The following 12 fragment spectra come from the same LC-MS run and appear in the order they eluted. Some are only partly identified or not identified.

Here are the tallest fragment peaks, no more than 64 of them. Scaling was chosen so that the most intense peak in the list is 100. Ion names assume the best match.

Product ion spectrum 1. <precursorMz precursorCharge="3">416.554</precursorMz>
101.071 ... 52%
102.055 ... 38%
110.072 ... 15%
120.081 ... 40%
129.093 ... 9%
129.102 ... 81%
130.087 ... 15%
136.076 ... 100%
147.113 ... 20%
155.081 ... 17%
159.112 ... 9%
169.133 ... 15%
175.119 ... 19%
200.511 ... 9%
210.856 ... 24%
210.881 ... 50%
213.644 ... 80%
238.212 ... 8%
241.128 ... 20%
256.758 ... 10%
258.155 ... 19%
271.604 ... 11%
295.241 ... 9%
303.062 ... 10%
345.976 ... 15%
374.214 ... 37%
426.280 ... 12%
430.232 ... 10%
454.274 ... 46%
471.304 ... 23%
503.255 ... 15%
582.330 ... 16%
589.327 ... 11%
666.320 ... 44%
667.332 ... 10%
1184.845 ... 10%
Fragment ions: y1+ +R = 175.119, y3+ +QA = 374.214, y4+ +E = 503.255, y5+ +Y = 666.320, b2+ +TR = 258.155, b4+ +PV = 454.274, b5+ +Q = 582.330, b2-NH3+ = 241.128, a4+ = 426.280, Q immonium = 101.071, E immonium = 102.055, Y immonium = 136.076
Call: TRPVQYEQAR [very strong, 98%]
Molecular formula: C53H86N18O17
Share of listed intensity explained: 45%
Bond coverage: 6 of 9
Observed mass: 1246.640 Da
Residues the ladder does not order: T1-R2, P3-V4, Q8-A9

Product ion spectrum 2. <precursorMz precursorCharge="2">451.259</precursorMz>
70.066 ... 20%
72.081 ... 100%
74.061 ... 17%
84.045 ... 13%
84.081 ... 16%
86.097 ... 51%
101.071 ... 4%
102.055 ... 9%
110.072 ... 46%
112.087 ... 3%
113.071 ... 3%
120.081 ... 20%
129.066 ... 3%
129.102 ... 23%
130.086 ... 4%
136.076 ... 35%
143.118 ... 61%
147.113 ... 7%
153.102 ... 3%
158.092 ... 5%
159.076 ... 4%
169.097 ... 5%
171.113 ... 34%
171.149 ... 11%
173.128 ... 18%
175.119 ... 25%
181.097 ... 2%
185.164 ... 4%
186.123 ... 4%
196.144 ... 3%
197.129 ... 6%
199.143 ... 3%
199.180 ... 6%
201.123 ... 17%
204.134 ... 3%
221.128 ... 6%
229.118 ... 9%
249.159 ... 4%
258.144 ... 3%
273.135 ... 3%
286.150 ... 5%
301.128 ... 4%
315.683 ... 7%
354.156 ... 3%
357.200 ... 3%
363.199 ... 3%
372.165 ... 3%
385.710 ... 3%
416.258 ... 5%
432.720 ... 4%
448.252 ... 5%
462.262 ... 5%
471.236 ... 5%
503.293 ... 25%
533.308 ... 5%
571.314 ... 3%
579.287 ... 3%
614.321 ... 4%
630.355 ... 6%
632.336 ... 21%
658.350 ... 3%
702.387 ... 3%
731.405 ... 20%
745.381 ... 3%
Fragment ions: y1+ +R = 175.119, y3+ +IQ = 416.258, y4+ +S = 503.293, y5+ +E = 632.336, y6+ +V = 731.405, b2+ +AV = 171.113, y1-NH3+ = 158.092, y2-NH3+ = 286.150, y5-H2O+ = 614.321, y6-H2O++ = 357.200, b2-H2O+ = 153.102, a2+ = 143.118, internal VV-CO = 171.149, internal SI-CO = 173.128, internal VV = 199.143, internal SI = 201.123, internal VE = 229.118, V immonium = 72.081, E-H2O immonium = 84.045, L/I immonium = 86.097, Q immonium = 101.071, E immonium = 102.055, R-NH3 immonium = 112.087
Call: AVVESIQR [strong, 85%]
Molecular formula: C38H68N12O13
Share of listed intensity explained: 59%
Bond coverage: 5 of 7
Observed mass: 900.503 Da
Residues the ladder does not order: A1-V2, I6-Q7

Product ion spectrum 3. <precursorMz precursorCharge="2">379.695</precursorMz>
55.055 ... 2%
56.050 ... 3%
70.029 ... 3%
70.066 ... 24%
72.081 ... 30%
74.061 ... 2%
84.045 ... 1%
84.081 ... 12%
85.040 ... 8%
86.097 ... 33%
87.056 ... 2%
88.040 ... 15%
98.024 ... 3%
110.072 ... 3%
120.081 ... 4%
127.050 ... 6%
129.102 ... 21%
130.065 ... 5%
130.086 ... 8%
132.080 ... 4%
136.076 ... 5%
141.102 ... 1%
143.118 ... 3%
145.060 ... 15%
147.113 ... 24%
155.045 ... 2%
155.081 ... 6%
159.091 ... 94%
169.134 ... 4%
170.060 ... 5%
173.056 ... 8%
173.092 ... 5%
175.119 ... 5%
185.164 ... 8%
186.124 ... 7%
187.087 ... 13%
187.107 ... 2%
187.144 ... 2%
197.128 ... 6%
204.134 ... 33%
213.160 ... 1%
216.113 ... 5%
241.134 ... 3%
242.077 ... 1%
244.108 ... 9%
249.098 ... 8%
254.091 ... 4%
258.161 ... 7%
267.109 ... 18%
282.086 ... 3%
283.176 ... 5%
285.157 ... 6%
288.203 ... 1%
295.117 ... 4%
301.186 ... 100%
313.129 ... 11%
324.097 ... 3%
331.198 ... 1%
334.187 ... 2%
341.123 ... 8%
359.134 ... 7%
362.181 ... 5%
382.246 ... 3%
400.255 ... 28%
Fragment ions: y1+ +K = 147.113, y2+ +G = 204.134, y3+ +P = 301.186, y4+ +V = 400.255, b2+ +DG = 173.056, b3+ +W = 359.134, y1-H2O+ = 129.102, y1-NH3+ = 130.086, y2-H2O+ = 186.124, y2-NH3+ = 187.107, y3-H2O+ = 283.176, y4-H2O+ = 382.246, y5-NH3++ = 285.157, b2-H2O+ = 155.045, b3-H2O+ = 341.123, a1+ = 88.040, a2+ = 145.060, internal PG = 155.081, internal VP-CO = 169.134, internal VP = 197.128, internal GW-CO = 216.113, internal GW = 244.108, P immonium = 70.066, V immonium = 72.081, K-NH3 immonium = 84.081, W immonium = 159.091
Call: DGWVPGK [moderate, 70%]
Observed mass: 757.375 Da

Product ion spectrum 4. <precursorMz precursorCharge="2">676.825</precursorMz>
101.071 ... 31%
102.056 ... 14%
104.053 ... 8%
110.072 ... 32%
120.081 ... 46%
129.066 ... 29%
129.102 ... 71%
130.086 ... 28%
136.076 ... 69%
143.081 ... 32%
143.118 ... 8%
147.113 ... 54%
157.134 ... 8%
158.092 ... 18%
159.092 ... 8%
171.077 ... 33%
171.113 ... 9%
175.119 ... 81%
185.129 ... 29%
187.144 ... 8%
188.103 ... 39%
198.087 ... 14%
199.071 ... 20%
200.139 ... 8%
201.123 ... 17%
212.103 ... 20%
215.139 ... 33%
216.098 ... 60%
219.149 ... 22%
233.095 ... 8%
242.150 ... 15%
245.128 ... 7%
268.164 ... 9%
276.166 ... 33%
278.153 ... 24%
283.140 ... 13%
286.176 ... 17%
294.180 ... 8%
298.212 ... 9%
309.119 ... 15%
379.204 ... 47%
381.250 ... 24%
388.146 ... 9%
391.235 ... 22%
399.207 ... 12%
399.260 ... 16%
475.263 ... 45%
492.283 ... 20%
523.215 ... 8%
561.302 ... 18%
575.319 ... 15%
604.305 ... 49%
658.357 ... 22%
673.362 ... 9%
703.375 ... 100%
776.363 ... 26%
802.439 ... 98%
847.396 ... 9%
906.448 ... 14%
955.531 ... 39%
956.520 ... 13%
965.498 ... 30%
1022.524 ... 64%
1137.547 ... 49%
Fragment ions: y1+ +R = 175.119, y5+ = 475.263, y6+ +E = 604.305, y7+ +V = 703.375, y8+ +V = 802.439, y9+ +Y = 965.498, y10+ +G = 1022.524, y11+ +D = 1137.547, b2+ +NT = 216.098, b4+ +DG = 388.146, y1-NH3+ = 158.092, b2-H2O+ = 198.087, b2-NH3+ = 199.071, a2+ = 188.103, E immonium = 102.056, Y immonium = 136.076
Call: NTDGYVVESGGVR [very strong, 99%]
Molecular formula: C56H89N17O22
Share of listed intensity explained: 43%
Bond coverage: 8 of 12
Observed mass: 1351.635 Da
Residues the ladder does not order: N1-T2, S9-V12

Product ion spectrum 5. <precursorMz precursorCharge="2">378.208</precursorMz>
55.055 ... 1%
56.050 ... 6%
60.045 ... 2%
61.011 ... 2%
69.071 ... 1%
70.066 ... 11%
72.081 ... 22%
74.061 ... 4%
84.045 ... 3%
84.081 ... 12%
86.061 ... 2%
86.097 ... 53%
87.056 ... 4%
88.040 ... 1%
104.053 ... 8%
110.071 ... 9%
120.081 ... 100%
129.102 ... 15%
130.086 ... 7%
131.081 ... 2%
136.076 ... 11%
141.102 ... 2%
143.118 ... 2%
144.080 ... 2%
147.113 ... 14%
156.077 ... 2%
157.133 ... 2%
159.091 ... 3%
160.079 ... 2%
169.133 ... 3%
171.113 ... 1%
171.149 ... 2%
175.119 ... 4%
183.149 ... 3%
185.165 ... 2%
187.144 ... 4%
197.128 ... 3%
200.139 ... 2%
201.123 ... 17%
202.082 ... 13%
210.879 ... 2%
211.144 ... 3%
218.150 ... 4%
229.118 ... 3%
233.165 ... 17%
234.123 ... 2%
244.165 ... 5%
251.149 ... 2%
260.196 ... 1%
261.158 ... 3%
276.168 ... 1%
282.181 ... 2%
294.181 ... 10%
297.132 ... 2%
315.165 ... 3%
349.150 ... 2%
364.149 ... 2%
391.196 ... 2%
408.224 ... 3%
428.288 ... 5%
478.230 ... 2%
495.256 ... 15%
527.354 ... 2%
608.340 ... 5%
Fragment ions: y1+ +K = 147.113, y2+ +F = 294.181, y4+ +GG = 408.224, b2+ +LS = 201.123, y1-H2O+ = 129.102, y1-NH3+ = 130.086, y2-H2O+ = 276.168, y4-NH3+ = 391.196, internal SFGG = 349.150, S immonium = 60.045, K-NH3 immonium = 84.081, L/I immonium = 86.097, F immonium = 120.081
Call: LSFGGFK [very weak, 30%]
Observed mass: 754.401 Da

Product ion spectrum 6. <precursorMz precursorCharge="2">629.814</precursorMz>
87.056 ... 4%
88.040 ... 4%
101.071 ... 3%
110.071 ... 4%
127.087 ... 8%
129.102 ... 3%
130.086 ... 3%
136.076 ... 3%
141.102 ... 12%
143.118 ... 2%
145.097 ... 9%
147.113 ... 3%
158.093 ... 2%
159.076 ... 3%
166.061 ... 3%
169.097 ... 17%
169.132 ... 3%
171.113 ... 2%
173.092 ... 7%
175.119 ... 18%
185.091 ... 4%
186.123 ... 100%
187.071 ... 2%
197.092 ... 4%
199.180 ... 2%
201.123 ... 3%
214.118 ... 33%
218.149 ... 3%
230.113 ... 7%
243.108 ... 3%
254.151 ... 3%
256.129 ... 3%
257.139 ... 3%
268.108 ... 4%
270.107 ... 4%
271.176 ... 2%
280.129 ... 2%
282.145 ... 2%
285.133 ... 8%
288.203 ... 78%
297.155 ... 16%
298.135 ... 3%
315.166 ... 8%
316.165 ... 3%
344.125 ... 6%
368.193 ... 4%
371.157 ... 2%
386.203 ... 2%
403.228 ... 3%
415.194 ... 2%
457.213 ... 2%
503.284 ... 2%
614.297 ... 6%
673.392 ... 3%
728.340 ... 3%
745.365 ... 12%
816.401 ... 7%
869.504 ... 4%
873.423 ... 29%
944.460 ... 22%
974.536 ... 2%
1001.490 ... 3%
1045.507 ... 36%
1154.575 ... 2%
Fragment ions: nothing assigned
Call: not identified
Observed mass: 1257.613 Da

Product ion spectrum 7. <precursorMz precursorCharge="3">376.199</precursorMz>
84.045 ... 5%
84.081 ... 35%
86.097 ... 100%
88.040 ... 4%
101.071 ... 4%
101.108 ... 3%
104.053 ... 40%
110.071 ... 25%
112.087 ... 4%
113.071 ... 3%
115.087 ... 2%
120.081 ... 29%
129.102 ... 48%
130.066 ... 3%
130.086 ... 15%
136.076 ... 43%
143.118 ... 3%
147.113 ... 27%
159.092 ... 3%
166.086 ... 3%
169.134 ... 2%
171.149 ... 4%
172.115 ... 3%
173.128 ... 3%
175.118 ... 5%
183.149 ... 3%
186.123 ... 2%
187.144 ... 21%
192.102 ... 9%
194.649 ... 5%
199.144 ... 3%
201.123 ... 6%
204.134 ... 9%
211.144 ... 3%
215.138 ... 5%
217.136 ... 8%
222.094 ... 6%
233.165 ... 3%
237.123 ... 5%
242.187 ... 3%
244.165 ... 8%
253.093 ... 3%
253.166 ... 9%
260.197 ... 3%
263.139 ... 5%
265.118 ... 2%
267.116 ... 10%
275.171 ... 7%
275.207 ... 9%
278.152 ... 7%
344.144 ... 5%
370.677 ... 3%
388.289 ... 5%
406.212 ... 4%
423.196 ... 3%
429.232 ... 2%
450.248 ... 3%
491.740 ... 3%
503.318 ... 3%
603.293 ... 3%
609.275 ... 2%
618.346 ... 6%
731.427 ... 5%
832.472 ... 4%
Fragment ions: y1+ +K = 147.113, y2+ +K = 275.207, y3+ +I = 388.289, y3++ = 194.649, y4+ +D = 503.318, y5+ +D = 618.346, y6+ +L = 731.427, y7+ +T = 832.472, y1-H2O+ = 129.102, y1-NH3+ = 130.086, a2+ = 267.116, internal TL-CO = 187.144, internal TL = 215.138, internal YT-CO = 237.123, internal IK = 242.187, internal YT = 265.118, internal LDD = 344.144, K-NH3 immonium = 84.081, L/I immonium = 86.097, D immonium = 88.040, K immonium = 101.108, M immonium = 104.053, Y immonium = 136.076
Call: MYTLDDIKK [very strong, 98%]
Molecular formula: C50H83N11O16S
Share of listed intensity explained: 65%
Bond coverage: 7 of 8
Observed mass: 1125.575 Da
Residues the ladder does not order: M1-Y2

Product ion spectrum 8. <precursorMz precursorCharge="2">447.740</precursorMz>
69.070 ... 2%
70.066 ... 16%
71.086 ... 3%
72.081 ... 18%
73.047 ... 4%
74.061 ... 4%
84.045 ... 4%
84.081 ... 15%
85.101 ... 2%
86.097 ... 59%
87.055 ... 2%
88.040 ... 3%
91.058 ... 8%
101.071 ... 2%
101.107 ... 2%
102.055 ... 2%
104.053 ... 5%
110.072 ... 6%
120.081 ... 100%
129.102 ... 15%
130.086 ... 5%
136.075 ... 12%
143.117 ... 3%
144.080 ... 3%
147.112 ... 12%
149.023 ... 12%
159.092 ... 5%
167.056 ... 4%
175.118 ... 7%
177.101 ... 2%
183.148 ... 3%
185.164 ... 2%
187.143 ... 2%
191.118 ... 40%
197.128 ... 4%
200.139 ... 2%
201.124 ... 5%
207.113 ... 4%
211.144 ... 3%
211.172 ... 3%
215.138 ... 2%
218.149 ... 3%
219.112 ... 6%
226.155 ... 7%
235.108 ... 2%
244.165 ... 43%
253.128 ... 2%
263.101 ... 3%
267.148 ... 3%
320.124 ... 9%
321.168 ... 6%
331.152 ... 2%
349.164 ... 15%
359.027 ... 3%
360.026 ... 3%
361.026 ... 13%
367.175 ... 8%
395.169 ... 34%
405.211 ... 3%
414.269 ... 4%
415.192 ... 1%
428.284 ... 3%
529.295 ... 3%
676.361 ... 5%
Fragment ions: y1+ +K = 147.112, y2+ +P = 244.165, y4+ +GL = 414.269, y5+ +D = 529.295, y6+ +F = 676.361, b2+ +AF = 219.112, y1-H2O+ = 129.102, y1-NH3+ = 130.086, y2-H2O+ = 226.155, a2+ = 191.118, internal LP-CO = 183.148, internal LP = 211.144, internal FD-CO = 235.108, internal FD = 263.101, internal FDG = 320.124, P immonium = 70.066, K-NH3 immonium = 84.081, L/I immonium = 86.097, D immonium = 88.040, K immonium = 101.107, F immonium = 120.081
Call: AFFDGLPK [moderate, 75%]
Observed mass: 893.465 Da

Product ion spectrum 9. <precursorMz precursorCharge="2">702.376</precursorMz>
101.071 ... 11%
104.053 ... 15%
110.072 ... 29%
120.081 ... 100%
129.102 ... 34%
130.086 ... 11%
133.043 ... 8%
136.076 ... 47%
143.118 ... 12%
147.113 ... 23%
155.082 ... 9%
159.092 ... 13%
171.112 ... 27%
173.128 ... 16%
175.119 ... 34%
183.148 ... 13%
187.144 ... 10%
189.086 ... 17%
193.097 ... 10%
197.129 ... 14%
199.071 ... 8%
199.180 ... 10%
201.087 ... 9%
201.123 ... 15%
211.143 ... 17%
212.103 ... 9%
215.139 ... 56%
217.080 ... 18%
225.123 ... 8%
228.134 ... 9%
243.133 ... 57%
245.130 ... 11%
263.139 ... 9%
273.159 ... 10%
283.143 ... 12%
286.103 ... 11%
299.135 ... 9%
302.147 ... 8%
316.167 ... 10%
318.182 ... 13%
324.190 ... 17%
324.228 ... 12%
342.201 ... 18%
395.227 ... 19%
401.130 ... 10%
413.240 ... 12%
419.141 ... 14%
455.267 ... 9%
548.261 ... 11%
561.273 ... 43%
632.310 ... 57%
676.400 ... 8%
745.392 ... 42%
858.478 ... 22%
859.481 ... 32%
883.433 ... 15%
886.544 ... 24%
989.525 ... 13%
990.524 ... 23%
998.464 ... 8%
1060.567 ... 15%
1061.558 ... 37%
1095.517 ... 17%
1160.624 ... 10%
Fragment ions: nothing assigned
Call: unidentified
Observed mass: 1402.737 Da

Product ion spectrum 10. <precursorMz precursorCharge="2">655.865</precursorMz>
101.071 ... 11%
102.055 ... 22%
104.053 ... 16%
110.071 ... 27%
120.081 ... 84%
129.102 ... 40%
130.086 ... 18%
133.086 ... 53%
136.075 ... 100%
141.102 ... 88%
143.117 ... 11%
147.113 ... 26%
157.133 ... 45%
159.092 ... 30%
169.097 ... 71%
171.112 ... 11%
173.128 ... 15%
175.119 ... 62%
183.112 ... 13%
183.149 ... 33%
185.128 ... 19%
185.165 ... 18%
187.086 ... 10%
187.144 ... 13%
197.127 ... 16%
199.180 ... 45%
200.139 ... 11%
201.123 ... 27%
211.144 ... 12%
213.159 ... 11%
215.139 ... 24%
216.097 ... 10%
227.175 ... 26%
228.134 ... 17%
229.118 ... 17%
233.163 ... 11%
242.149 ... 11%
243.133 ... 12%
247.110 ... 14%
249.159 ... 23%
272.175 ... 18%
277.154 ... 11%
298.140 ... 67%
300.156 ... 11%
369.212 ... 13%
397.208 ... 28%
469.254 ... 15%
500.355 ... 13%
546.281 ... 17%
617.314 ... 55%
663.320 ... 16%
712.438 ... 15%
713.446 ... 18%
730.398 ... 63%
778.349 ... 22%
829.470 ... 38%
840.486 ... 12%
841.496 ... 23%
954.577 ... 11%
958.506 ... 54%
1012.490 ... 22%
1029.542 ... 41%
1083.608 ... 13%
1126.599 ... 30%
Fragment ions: nothing assigned
Call: no peptide assigned
Observed mass: 1309.715 Da

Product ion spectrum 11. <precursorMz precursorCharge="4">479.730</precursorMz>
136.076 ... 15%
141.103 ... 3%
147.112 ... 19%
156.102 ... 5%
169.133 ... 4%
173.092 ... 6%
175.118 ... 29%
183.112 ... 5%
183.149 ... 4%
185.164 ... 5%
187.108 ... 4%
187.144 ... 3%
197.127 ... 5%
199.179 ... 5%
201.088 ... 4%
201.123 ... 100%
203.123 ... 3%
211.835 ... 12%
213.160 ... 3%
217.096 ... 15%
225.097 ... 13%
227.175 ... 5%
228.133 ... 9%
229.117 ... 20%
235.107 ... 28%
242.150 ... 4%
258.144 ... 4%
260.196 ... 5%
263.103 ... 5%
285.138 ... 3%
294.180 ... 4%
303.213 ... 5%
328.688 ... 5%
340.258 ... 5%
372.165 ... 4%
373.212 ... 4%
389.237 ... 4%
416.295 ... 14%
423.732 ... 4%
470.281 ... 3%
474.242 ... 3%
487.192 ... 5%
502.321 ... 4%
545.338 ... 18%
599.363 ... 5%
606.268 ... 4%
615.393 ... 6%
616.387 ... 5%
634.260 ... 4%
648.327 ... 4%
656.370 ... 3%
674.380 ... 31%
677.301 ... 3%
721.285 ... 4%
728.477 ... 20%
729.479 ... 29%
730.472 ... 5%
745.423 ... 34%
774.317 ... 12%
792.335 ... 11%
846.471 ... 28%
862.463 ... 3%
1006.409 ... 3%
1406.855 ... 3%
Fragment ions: y1+ +R = 175.118, y2+ +K = 303.213, y3+ +L = 416.295, y4+ +E = 545.338, y5+ +E = 674.380, y6+ +A = 745.423, y6++ = 373.212, y7+ +T = 846.471, y7++ = 423.732, b2+ +FD = 263.103, b5+ +FSH = 634.260, y5-H2O+ = 656.370, y5-H2O++ = 328.688, a2+ = 235.107, a5+ = 606.268, internal FSH = 372.165, internal DFSH = 487.192
Call: FDFSHFSAMTAEELKR [weak, 50%]; FDFSHFSAMTAEEIKR [weak, 50%]
These differ only by I and L, which have the same mass.
Observed mass: 1914.891 Da

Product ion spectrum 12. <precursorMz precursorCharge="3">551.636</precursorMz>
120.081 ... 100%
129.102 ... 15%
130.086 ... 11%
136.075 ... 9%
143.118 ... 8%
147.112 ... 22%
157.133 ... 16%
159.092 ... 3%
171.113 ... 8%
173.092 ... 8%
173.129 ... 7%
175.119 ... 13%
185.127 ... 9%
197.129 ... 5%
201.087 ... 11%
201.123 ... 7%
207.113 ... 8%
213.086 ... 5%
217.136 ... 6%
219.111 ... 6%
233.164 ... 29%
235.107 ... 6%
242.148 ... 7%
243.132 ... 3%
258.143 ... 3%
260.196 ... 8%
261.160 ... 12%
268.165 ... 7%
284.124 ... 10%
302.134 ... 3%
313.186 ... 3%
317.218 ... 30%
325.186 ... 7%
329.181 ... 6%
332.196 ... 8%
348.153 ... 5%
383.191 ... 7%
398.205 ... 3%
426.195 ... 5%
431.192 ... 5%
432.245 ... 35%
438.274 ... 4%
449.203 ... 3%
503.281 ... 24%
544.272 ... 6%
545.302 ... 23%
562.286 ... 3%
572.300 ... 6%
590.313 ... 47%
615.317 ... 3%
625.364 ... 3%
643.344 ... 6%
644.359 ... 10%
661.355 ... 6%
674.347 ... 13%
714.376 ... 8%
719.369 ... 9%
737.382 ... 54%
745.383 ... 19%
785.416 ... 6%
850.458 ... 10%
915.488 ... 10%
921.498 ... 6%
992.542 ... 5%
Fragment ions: nothing assigned
Call: no confident match
Observed mass: 1651.886 Da
A peptide near this m/z would explain some peaks: IGIAAQALGIAEGALER/3 at m/z 551.65, with b2+ = 171.113, y1+ = 175.119, y5+ = 545.302, b7+ = 625.364, y6+ = 674.347, y7+ = 745.383, y9+ = 915.488

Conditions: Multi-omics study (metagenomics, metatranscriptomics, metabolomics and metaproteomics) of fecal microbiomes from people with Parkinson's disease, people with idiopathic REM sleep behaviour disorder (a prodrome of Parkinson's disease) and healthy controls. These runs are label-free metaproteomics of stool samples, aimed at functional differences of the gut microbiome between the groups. Conditions of this sample: organism: human gut metagenome; material: feces. The digest was prepared with trypsin. Note that the instrument was Q Exactive HF.